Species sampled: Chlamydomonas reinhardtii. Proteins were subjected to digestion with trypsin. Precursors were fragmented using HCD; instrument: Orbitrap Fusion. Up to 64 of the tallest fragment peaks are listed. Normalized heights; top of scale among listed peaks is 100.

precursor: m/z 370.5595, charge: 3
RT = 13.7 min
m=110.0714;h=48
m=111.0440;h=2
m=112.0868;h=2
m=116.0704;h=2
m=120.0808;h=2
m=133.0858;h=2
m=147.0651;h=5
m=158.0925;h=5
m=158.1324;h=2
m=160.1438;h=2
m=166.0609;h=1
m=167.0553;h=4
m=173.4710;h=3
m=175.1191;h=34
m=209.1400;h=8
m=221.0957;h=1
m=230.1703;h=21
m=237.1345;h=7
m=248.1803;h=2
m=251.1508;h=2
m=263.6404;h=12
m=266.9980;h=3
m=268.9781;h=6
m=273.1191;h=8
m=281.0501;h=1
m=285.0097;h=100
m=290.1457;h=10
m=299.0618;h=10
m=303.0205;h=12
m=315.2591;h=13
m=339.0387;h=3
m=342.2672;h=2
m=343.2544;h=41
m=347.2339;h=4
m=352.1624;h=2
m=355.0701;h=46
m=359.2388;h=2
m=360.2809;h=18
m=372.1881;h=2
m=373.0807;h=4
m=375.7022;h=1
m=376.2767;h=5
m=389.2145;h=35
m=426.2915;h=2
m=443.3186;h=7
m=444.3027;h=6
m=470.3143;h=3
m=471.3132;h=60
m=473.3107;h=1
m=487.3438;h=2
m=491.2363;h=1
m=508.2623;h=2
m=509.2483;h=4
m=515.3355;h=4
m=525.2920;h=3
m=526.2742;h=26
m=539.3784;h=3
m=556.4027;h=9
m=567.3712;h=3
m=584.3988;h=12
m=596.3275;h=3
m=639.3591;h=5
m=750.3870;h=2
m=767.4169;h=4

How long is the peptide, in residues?
Number of residues: 7.

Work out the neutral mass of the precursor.
1108.657 Da [(m/z − 1.00728) × 3].

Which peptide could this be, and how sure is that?
[TMT6plex]-IQIHVDR
Confidence: very strong, 99%

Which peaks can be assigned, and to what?
110.0714 = imm. H; 112.0868 = imm. R-NH3; 158.0925 = y1-NH3; 175.1191 = y1; 209.1400 = internal HV-CO; 230.1703 = tag ion; 237.1345 = internal HV; 251.1508 = internal IH; 263.6404 = y4^2; 273.1191 = y2-NH3; 290.1457 = y2; 315.2591 = a1; 343.2544 = b1; 352.1624 = internal HVD; 372.1881 = y3-NH3; 375.7022 = y6-NH3^2; 389.2145 = y3; 443.3186 = a2; 471.3132 = b2; 508.2623 = y4-H2O; 509.2483 = y4-NH3; 526.2742 = y4; 556.4027 = a3; 567.3712 = b3-NH3; 584.3988 = b3; 639.3591 = y5; 750.3870 = y6-NH3; 767.4169 = y6

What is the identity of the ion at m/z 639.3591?
m/z 639.3591 is assigned as y5, that is, the last 5 residues (IHVDR), charge 1+.

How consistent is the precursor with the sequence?
The calculated m/z comes out at 370.5591, for an error of +1.0 ppm.

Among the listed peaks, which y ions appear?
y1, y2, y3, y4, y5 and y6.